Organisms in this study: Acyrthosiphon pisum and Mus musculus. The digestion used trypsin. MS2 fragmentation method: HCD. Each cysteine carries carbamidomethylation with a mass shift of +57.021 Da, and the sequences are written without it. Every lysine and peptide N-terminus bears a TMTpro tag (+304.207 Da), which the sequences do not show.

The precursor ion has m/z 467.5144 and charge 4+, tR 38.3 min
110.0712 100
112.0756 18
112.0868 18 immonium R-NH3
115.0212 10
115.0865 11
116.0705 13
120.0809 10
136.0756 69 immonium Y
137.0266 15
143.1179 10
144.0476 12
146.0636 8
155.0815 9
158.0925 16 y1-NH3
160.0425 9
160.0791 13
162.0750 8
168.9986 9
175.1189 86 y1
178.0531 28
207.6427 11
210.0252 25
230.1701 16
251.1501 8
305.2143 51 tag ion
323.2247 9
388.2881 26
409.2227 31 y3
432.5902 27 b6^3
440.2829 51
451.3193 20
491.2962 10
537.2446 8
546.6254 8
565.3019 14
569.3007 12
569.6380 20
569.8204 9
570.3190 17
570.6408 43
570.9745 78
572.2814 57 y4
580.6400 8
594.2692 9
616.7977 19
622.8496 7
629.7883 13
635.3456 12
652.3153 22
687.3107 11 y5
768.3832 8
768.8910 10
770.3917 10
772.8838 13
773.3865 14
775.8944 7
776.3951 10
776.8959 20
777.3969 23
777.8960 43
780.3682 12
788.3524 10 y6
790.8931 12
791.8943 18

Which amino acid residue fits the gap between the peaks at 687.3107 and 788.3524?
For a gap of 101.0417, the match is threonine (T), with residue mass 101.0477.

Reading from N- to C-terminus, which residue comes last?
Arginine, symbol R.

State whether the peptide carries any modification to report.
Nope.

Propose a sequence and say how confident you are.
REGKTDYYAR
Probability correct: 99%
Other candidates: none in contention

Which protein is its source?
Large ribosomal subunit protein uL18 (Rpl5, P47962, Mus musculus), residues 24 to 33 (shared; other genes: 1).

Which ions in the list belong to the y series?
y1, y3, y4, y5 and y6.

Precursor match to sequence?
m/z (calc) = 467.5134; error = +2.1 ppm.

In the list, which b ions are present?
b6.